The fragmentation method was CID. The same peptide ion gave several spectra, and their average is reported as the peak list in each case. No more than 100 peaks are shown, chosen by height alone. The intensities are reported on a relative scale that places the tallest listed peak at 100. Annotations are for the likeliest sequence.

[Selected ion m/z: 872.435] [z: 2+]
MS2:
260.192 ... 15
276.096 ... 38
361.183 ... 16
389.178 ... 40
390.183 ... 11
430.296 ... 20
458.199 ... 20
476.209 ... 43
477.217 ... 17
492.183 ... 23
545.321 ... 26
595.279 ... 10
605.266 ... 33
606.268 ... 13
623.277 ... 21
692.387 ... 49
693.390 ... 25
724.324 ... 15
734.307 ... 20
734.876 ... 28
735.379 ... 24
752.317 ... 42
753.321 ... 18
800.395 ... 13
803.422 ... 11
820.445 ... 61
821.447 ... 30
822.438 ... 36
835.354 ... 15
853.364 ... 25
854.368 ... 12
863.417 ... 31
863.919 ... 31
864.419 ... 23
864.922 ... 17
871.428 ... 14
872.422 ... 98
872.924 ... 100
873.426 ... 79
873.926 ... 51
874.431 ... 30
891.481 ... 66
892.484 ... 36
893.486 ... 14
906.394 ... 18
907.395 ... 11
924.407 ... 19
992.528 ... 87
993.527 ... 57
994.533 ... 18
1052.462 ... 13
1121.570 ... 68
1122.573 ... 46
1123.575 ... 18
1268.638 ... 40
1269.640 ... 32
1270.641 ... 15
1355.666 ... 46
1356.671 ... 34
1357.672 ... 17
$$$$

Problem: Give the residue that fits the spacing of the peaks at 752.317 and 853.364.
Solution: Gap of 101.047 observed, consistent with residue mass 101.048 for threonine (T).

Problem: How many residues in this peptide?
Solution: Its length is 16 residues.

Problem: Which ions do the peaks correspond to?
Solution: 260.192 (y2+ +LK), 430.296 (y4+ +GI), 545.321 (y5+ +D), 692.387 (y6+ +F), 820.445 (y7+ +Q), 891.481 (y8+ +A), 992.528 (y9+ +T), 1121.570 (y10+ +E), 1268.638 (y11+ +F), 1355.666 (y12+ +S), 734.876 (y13++ +L), 800.395 (y14++ +M), 276.096 (b3+ +SGM), 389.178 (b4+ +L), 476.209 (b5+ +S), 623.277 (b6+ +F), 752.317 (b7+ +E), 853.364 (b8+ +T), 924.407 (b9+ +A), 1052.462 (b10+ +Q), 803.422 (y7-NH3+), 458.199 (b5-H2O+), 605.266 (b6-H2O+), 734.307 (b7-H2O+), 835.354 (b8-H2O+), 906.394 (b9-H2O+), 361.183 (a4+), 595.279 (a6+), 724.324 (a7+), 863.417 (precursor-H2O++), 872.422 (precursor++), 390.183 (b4+ isotope), 477.217 (b5+ isotope), 606.268 (b6-H2O+ isotope), 693.390 (y6+ isotope), 735.379 (y13++ isotope), 753.321 (b7+ isotope), 821.447 (y7+ isotope), 854.368 (b8+ isotope), 863.919 (precursor-H2O++ isotope), 864.419 (precursor-H2O++ 2nd isotope), 864.922 (precursor-H2O++ 3rd isotope), 872.924 (precursor++ isotope), 873.426 (precursor++ 2nd isotope), 873.926 (precursor++ 3rd isotope), 892.484 (y8+ isotope), 893.486 (y8+ 2nd isotope), 907.395 (b9-H2O+ isotope), 993.527 (y9+ isotope), 994.533 (y9+ 2nd isotope), 1122.573 (y10+ isotope), 1123.575 (y10+ 2nd isotope), 1269.640 (y11+ isotope), 1270.641 (y11+ 2nd isotope), 1356.671 (y12+ isotope), 1357.672 (y12+ 2nd isotope)

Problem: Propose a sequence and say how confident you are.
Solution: SGMLSFETAQFDGILK
Assignment confidence: very high, 99%

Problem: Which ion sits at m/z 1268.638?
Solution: At m/z 1268.638: y11+, corresponding to the last 11 residues (FETAQFDGILK), charge 1+.

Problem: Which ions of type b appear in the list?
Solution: b3, b4, b5, b6, b7, b8, b9 and b10.